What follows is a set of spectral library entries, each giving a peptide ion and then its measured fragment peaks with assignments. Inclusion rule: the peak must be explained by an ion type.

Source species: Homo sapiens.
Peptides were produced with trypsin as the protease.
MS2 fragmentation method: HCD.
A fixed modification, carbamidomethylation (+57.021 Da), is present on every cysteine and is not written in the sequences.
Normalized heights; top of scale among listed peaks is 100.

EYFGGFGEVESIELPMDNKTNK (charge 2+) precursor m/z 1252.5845
[120.081:11.79] imm F
[129.102:6.58] y1-H2O
[136.076:8.54] imm Y
[147.113:5.28] y1
[261.155:6.91] y2
[262.118:2.72] int FGG
[265.118:10.90] a2
[293.112:9.19] b2
[334.139:2.60] int FGE
[362.202:16.93] y3
[391.161:2.49] int GFGE
[490.297:2.61] y4
[536.213:13.39] b5-H2O
[554.226:3.03] b5
[586.264:10.36] int PMDNK
[604.340:25.34] y5
[673.301:5.67] a6
[683.282:7.62] b6-H2O
[701.291:6.21] b6
[719.369:9.18] y6
[740.303:8.13] b7-H2O
[758.315:2.82] b7
[869.349:9.41] b8-H2O
[887.353:11.44] b8
[929.446:7.71] y8-H2O
[930.430:10.44] y8-NH3
[947.459:100.00] y8
[968.407:8.86] b9-H2O
[986.416:11.49] b9
[1024.488:2.78] y19-NH3 2+
[1032.995:10.02] y19 2+
[1060.544:22.27] y9
[1106.531:7.23] y20 2+
[1107.035:13.50] y20 2+ isotope
[1115.463:4.59] b10
[1184.481:2.55] b11-H2O
[1189.585:21.70] y10
[1243.574:18.87] precursor-H2O 2+
[1244.078:31.64] precursor-NH3 2+
[1302.668:6.78] y11
[1389.705:18.70] y12
[1444.623:6.09] b13
[1518.742:13.17] y13
[1519.754:13.37] y13 isotope
[1557.698:5.72] b14
[1617.817:9.42] y14
[1803.875:9.08] y16
Probability correct: 99%

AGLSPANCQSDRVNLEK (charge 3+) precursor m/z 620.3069
[101.071:8.58] a2
[102.055:5.80] imm E
[129.066:12.73] b2
[129.102:61.62] y1-H2O
[130.086:15.16] y1-NH3
[141.102:8.20] int PA-CO
[143.118:7.83] int GL-CO
[147.113:21.84] y1
[157.097:8.76] int SP-CO
[169.097:7.95] int PA
[171.112:7.35] int GL
[173.128:15.19] int LS-CO
[183.113:4.97] int LS-H2O
[185.092:7.66] int SP
[201.123:22.01] int LS
[216.097:3.53] int QS
[238.118:4.39] int SPA-H2O
[242.149:30.00] b3
[256.129:4.49] int SPA
[258.144:24.62] y2-H2O
[276.155:8.86] y2
[283.140:7.03] int PAN
[301.186:6.24] a4
[311.171:12.39] b4-H2O
[329.181:21.47] b4
[389.239:4.68] y3
[503.282:4.10] y4
[539.925:7.44] y14 3+
[614.301:5.92] precursor-H2O 3+
[624.803:3.84] y10 2+
[681.824:18.04] y11 2+
[717.343:19.38] y12 2+
[756.861:3.51] y13-H2O 2+
[757.357:10.35] y13-NH3 2+
[758.451:5.69] y6
[765.868:100.00] y13 2+
[800.875:4.73] y14-NH3 2+
[809.384:44.21] y14 2+
[894.436:3.33] y16 2+
[894.937:4.53] y16 2+ isotope
Probability correct: 99%

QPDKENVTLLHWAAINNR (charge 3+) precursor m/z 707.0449
[110.072:31.96] imm H
[159.092:2.68] imm W
[175.119:7.12] y1
[197.129:2.14] int TL-H2O
[208.109:2.26] b2-H2O
[215.140:9.34] int TL
[324.147:2.96] int HW
[403.205:2.61] y3
[491.256:19.74] y8 2+
[516.289:7.73] y4
[581.260:3.00] b5-NH3
[587.328:20.13] y5
[629.340:11.89] b11-H2O 2+
[658.365:50.49] y6
[701.037:41.21] precursor-H2O 3+
[701.371:100.00] precursor-NH3 3+
[722.377:5.56] b12-H2O 2+
[722.870:9.92] b12-NH3 2+
[758.390:5.34] b13-NH3 2+
[761.418:2.94] y13 2+
[793.384:3.09] b7-H2O
[825.940:2.74] y14 2+
[827.424:2.60] y7-NH3
[844.445:55.37] y7
[981.506:19.04] y8
[1008.511:5.51] b9-NH3
[1120.596:5.62] b10-H2O
[1121.584:17.57] b10-NH3
Probability correct: 99%

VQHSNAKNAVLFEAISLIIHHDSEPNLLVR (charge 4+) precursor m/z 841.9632
[110.072:15.72] imm H
[120.082:14.05] imm F
[175.120:12.38] y1
[211.109:9.80] b2-NH3
[228.136:20.61] b2
[261.161:8.83] int LF
[277.119:9.00] int FE
[285.158:11.21] int NAV
[348.156:9.98] int FEA
[365.196:19.35] b3
[467.237:7.90] b9-NH3 2+
[475.747:33.52] b9 2+
[516.769:13.00] b10-NH3 2+
[525.282:48.90] b10 2+
[573.311:9.97] b11-NH3 2+
[581.825:43.24] b11 2+
[590.312:18.13] y10 2+
[637.311:25.24] b6
[655.358:21.86] b12 2+
[658.844:26.67] y11 2+
[711.464:29.91] y6
[715.386:19.66] y12 2+
[719.881:20.61] b13 2+
[755.399:34.65] b14 2+
[765.407:14.74] b7
[771.928:20.23] y13 2+
[811.945:8.11] b15 2+
[812.443:10.22] b15 2+ isotope
[828.472:21.20] y14 2+
[828.973:25.67] y14 2+ isotope
[837.707:12.05] precursor-NH3 4+
[837.963:13.41] precursor-NH3 4+ isotope
[855.463:8.06] b16 2+
[871.987:71.67] y15 2+
[927.530:19.12] y8
[928.531:70.11] y16 2+
[950.493:11.23] b9
[964.049:76.79] y17 2+
[1000.888:9.12] y27 3+
[1019.565:8.33] y18-H2O 2+
[1028.573:71.03] y18 2+
[1042.561:23.63] y9
[1046.579:21.46] y28 3+
[1049.555:24.00] b10
[1102.107:100.00] y19 2+
[1158.649:63.27] y20 2+
[1162.642:16.32] b11
[1179.620:40.76] y10
[1208.192:8.25] y21 2+
[1316.683:34.44] y11
[1429.767:14.26] y12
Probability correct: 99%